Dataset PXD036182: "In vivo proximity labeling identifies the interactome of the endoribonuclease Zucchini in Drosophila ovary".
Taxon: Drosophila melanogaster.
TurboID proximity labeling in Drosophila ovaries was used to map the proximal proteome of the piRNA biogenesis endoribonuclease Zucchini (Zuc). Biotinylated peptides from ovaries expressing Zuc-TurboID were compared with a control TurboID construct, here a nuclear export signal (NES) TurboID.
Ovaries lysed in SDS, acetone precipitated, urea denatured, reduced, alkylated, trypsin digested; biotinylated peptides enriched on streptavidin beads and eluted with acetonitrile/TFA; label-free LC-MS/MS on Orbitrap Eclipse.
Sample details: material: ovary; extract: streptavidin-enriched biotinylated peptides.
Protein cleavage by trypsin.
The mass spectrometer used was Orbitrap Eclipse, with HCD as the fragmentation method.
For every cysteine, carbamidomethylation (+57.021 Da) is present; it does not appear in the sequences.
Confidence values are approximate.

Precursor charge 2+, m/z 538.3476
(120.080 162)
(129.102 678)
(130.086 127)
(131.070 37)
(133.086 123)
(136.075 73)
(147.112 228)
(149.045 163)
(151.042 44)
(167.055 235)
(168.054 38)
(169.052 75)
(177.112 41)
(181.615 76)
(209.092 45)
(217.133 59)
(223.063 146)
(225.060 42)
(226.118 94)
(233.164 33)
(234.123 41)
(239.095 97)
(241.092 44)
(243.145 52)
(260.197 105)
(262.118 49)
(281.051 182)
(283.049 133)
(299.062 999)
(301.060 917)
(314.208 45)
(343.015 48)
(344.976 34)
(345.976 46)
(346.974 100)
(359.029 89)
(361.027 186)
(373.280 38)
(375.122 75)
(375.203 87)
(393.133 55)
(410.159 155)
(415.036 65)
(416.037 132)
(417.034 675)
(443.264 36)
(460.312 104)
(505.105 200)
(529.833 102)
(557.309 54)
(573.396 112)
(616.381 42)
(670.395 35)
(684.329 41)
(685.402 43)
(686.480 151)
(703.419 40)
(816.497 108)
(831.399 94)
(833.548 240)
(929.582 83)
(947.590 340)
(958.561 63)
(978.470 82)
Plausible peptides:
1. KNFLLSLLK: very strong
Mods: none | Explained intensity: 33% | From protein: EG:56G7.1 protein (Mur2B, O76894) | Organism: Drosophila melanogaster | Observed mass: 1074.681 Da | Order not fixed by the main ion series: none
Assigned peaks: 129.102 -> y1-H2O, 947.590 -> y8, 833.548 -> y7, 147.112 -> y1, 120.080 -> immonium F, 686.480 -> y6, 130.086 -> y1-NH3, 573.396 -> y5, 816.497 -> b7, 260.197 -> y2, 460.312 -> y4, 529.833 -> precursor-NH3^2, 226.118 -> b2-NH3, 375.203 -> internal NFL, 929.582 -> b8, 243.145 -> b2, 314.208 -> internal LLS, 685.402 -> b6-H2O, 616.381 -> b5, 703.419 -> b6, 373.280 -> y3